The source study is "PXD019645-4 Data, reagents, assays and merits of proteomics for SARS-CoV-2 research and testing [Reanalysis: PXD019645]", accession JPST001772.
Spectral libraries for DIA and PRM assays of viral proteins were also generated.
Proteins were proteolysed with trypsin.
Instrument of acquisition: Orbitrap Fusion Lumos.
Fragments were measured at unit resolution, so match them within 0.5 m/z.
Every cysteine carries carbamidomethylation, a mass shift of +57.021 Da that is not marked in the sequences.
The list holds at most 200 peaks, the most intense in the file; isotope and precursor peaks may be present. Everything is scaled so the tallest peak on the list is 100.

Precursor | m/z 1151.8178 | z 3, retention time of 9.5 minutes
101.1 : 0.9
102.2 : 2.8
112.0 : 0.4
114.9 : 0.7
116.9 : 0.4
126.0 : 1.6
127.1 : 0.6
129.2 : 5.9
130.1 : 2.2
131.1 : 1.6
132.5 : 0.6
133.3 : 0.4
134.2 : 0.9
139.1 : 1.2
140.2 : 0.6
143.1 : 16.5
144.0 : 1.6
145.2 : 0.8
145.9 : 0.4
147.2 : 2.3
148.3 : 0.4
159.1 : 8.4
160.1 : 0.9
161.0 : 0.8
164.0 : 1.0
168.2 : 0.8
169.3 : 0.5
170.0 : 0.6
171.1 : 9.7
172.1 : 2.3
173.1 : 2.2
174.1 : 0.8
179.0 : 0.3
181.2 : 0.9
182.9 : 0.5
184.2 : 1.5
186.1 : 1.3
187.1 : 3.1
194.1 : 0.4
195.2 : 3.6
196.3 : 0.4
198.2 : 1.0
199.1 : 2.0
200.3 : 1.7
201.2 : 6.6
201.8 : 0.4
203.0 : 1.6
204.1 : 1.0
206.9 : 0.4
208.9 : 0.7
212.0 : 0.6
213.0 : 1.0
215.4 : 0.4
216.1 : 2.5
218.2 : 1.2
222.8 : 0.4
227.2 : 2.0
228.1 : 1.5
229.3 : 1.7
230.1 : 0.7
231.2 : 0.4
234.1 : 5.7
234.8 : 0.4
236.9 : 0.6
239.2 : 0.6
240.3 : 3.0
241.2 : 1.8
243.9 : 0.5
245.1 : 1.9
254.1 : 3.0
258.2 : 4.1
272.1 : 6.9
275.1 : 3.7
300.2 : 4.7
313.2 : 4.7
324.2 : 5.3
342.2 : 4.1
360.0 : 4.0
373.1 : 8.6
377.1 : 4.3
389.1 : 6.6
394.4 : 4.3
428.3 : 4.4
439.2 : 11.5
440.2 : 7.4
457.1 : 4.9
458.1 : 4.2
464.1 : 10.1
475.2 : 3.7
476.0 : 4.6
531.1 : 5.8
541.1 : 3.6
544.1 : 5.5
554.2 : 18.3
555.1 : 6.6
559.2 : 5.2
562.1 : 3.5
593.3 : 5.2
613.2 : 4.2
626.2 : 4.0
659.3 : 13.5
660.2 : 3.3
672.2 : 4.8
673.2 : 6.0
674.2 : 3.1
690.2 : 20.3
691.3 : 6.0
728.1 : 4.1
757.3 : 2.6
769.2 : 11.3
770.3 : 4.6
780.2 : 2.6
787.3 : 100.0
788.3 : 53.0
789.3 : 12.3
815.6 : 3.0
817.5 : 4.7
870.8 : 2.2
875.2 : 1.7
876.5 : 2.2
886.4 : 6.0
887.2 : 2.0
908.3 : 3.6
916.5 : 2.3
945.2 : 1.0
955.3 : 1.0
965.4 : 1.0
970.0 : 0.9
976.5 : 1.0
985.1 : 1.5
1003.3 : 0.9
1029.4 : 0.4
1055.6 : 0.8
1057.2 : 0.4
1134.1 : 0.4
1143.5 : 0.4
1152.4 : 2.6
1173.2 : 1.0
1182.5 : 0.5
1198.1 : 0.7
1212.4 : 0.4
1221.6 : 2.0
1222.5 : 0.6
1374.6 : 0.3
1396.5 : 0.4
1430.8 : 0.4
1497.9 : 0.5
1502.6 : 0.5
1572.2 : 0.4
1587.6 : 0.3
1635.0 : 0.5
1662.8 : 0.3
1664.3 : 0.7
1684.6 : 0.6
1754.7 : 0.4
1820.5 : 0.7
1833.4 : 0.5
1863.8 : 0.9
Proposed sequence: AVSDWIDEQEKGSSEQAESDNM[Oxidation]DVPPEDDSK
Posterior probability: 90%
Other possibilities: -
Mods: oxidation on M22
Elemental formula: C140H213N37O63S
Theoretical neutral mass: 3452.4322 Da
Share of listed intensity explained: 40%
Cleavages seen: 11 of 30
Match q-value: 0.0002
Neutral mass: 3452.432 Da
Order not fixed by the main ion series: A1-V2, I6-E8, Q9-D23, V24-P25
Peak annotations:
y1: 147.2
y2: 234.1
y4: 464.1
y5: 593.3
y6: 690.2
y8: 886.4
b2: 171.1
b3: 258.2
b4: 373.1
b5: 559.2
b8: 916.5
y2-H2O: 216.1
y6-NH3: 673.2
b5-H2O: 541.1
a2: 143.1
b7-H2O or y7-H2O: 769.2
y7 or b7: 787.3
immonium W: 159.1
y6-NH3 isotope: 674.2
y6 isotope: 691.3
y8 isotope: 887.2